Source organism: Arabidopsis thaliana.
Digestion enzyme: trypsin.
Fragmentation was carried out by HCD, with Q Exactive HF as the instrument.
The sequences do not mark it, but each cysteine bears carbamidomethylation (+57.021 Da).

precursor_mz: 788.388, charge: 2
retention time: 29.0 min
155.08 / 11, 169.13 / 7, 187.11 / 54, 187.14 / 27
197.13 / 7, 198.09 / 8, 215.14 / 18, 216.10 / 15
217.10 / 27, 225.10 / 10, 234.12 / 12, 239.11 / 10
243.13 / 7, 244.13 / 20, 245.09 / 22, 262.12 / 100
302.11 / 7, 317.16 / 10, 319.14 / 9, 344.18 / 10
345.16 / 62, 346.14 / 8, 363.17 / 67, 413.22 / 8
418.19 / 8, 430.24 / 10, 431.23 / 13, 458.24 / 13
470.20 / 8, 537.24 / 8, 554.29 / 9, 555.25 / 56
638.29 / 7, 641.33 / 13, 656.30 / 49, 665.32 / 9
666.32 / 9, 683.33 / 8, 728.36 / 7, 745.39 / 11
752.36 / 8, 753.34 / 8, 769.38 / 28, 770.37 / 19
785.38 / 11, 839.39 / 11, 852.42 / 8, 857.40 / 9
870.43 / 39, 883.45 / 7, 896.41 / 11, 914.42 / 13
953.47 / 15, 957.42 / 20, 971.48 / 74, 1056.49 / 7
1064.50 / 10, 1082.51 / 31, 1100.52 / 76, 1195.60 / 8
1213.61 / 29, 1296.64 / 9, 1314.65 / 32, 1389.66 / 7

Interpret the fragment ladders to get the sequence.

Converting the precursor at m/z 788.388 (2+) to neutral mass gives 1574.761 Da.

y ladder, read from the C-terminal end, beginning with water plus a proton (19.018):
y2 187.11: +168.09 = a mass that would fit A + P
y3 244.13: +57.02 = G
y5 418.19: +174.06 = a mass that would fit S + S
y6 555.25: +137.06 = H
y7 656.30: +101.05 = T
y8 769.38: +113.08 = L/I
y9 870.43: +101.05 = T
y10 971.48: +101.05 = T
y11 1100.52: +129.04 = E
y12 1213.61: +113.09 = L/I
y13 1314.65: +101.04 = T
From the final y ion to the full peptide (MH+): 261.12 = a mass that would fit F + N

b-ion series, N-terminus onward, starting at 1.007 (a proton):
b2 262.12: +261.11 = a mass that would fit F + N
b3 363.17: +101.05 = T
b 1389.66: +1026.49 = a gap (residues unknown)
The gap from the last b ion to the whole peptide (MH+, less water) is 168.10, which corresponds to a mass that would fit A + P

Result: [261.11 Da]TLETTLTH[174.06 Da]G[168.09 Da], incomplete where a mass is shown. Any L could be I.

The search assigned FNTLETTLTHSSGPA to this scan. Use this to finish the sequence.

FN weighs 261.111, for the gap of 261.11.
SS weighs 174.064, for the gap of 174.06.
PA weighs 168.090, for the gap of 168.09.
The whole peptide comes to 1574.758 Da, against 1574.761 measured.

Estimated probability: 99%
Fragment ions:
187.11  y2
244.13  y3
418.19  y5
555.25  y6
656.30  y7
769.38  y8
870.43  y9
971.48  y10
1100.52  y11
1213.61  y12
1314.65  y13
262.12  b2
363.17  b3
1389.66  b13
537.24  y6-H2O
638.29  y7-H2O
852.42  y9-H2O
953.47  y10-H2O
1082.51  y11-H2O
1195.60  y12-H2O
1296.64  y13-H2O
245.09  b2-NH3
345.16  b3-H2O
346.14  b3-NH3
458.24  b4-H2O
234.12  a2
155.08  GP internal
187.14  TL-CO internal
197.13  TL-H2O internal
198.09  NT-H2O internal
215.14  TL internal
216.10  NT internal
225.10  HS internal
239.11  TH internal
243.13  LE internal
344.18  TLE internal